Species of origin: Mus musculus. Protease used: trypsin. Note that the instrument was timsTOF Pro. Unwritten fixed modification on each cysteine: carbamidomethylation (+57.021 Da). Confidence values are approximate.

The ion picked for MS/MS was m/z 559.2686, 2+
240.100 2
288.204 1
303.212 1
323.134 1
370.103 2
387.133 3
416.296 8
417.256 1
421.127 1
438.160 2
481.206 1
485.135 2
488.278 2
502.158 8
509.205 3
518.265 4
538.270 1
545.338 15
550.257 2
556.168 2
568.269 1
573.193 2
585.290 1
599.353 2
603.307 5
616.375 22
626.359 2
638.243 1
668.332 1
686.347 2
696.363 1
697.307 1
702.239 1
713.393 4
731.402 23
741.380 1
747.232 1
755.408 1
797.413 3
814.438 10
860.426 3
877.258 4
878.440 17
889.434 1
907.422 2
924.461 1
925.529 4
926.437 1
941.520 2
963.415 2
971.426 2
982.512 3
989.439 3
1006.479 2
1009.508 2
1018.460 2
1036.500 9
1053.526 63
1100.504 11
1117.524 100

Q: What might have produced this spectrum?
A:
1. (pyro)-QQM(ox)DAELRK (prob. 99%)

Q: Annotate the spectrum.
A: 240.100 -> b2; 303.212 -> y2; 323.134 -> b3-CH4SO; 370.103 -> b3-NH3; 387.133 -> b3; 416.296 -> y3; 438.160 -> b4-CH4SO; 485.135 -> b4-NH3; 502.158 -> b4; 545.338 -> y4; 550.257 -> precursor-H2O^2; 556.168 -> b5-NH3; 573.193 -> b5; 599.353 -> y5-NH3; 616.375 -> y5; 638.243 -> b6-CH4SO; 702.239 -> b6; 713.393 -> y6-H2O; 731.402 -> y6; 814.438 -> y7-CH4SO; 860.426 -> y7-H2O; 878.440 -> y7; 907.422 -> b8-CH4SO; 971.426 -> b8; 1006.479 -> y8; 1117.524 -> precursor

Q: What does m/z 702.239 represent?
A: The annotation at m/z 702.239 is b6, which stands for the first 6 residues (QQMDAE), charge 1+.